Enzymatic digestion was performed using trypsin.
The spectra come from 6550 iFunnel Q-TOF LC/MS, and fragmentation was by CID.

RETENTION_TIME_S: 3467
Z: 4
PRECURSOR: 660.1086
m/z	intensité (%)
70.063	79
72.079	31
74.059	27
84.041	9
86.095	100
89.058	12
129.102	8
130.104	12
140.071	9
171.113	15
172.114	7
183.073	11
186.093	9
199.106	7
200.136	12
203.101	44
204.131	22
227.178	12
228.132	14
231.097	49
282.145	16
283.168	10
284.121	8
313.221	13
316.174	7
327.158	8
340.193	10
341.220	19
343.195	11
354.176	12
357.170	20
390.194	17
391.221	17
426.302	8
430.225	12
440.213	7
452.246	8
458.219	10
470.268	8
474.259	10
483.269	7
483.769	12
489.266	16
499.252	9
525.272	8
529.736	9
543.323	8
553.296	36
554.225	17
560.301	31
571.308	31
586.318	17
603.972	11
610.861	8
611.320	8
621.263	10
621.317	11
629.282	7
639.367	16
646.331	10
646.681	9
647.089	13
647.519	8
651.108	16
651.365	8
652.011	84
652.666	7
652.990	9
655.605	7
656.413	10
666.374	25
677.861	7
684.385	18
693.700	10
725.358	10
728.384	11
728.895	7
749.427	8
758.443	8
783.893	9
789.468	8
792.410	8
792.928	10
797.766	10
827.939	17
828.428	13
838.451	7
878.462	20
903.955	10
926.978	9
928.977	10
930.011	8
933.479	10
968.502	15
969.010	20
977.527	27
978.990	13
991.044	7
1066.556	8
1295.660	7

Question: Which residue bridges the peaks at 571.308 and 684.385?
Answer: Here the gap is 113.077, a match for leucine or isoleucine (L/I) with its residue mass of 113.084.

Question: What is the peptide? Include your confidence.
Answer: TEGGILLPTTAQTKPQGGEVVAVGEGK
Probability correct: 0.99

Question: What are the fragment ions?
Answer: 86.095 [L/I immonium]; 652.011 [y_20^3+]; 70.063 [P immonium]; 231.097 [b_2]; 203.101 [a_2]; 553.296 [b_6-H2O]; 560.301 [y_6]; 571.308 [b_6]; 72.079 [V immonium]; 74.059 [y_1^2+]; 977.527 [y_20^2+]; 666.374 [b_7-H2O]; 204.131 [y_2]; 878.462 [y_18^2+]; 969.010 [y_20-NH3^2+]; 684.385 [b_7]; 390.194 [y_4]; 827.939 [y_17^2+]; 489.266 [y_5]; 171.113 [internal-GI]; 968.502 [y_20-H2O^2+]; 228.132 [internal-GGI]; 430.225 [a_5]; 728.384 [y_15^2+]; 458.219 [b_5]; 928.977 [y_19^2+]; 783.893 [y_16-NH3^2+]; 452.246 [y_14^3+]; 1066.556 [b_22-NH3^2+]; 758.443 [y_8]; 792.410 [y_16^2+]; 129.102 [y_1-H2O]; 655.605 [prec-H2O^4+]; 677.861 [y_14^2+]; 199.106 [internal-PT]; 440.213 [b_5-H2O]; 838.451 [b_17-H2O^2+]

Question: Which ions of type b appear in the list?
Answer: b2, b5, b6 and b7.

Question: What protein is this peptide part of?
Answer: 20 kDa chaperonin, chloroplastic (L484_004086, W9R4V1, Morus notabilis), residues 82 to 108.